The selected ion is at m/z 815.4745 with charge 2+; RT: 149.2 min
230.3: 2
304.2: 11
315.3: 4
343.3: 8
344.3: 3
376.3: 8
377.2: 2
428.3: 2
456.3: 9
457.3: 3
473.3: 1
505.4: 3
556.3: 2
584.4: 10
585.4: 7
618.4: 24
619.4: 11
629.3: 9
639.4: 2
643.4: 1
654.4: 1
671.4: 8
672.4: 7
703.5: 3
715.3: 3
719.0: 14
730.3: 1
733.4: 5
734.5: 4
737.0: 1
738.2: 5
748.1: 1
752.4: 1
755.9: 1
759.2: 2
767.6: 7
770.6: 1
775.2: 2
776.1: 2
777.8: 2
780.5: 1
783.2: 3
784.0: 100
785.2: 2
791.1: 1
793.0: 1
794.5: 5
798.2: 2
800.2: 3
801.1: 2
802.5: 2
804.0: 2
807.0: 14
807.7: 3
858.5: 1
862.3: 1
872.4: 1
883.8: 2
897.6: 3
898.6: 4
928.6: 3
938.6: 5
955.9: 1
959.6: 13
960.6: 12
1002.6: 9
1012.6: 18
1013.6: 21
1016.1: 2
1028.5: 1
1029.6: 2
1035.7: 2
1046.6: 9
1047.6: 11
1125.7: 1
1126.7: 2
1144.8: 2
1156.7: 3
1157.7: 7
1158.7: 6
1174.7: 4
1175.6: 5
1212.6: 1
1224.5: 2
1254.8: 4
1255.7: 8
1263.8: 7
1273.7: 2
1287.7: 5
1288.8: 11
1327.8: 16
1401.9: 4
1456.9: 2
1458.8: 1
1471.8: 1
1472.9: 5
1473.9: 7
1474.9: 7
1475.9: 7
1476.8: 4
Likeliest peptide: [+229.1629]-LIQSPEDLEK[+229.1629], probability 0.99
Elemental formula: C67[13C]8H126N14[15N]2O23; Calculated mass: 1628.9391 Da; Backbone bonds with an ion: 8 of 9; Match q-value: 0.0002
Annotated peaks: 376.3 y1, 505.4 y2, 618.4 y3, 733.4 y4, 959.6 y6, 1046.6 y7, 1174.7 y8, 1287.7 y9, 343.3 b1, 456.3 b2, 584.4 b3, 671.4 b4, 897.6 b6, 1012.6 b7, 1254.8 b9, 1156.7 y8-H2O, 1157.7 y8-NH3, 315.3 a1, 377.2 y1 isotope, 457.3 b2 isotope, 619.4 y3 isotope, 1158.7 y8-NH3 isotope

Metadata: The material is from Rattus norvegicus. Conditions of this sample: strain: Han Wistar (RjHan:WI); time: 12 weeks on diet; diet: CDAA and CSAA animals mixed in one TMT plex. Proteolytic enzyme: trypsin. Setup: Orbitrap Fusion Lumos, CID. The fragment scans are low resolution (about ±0.5 m/z).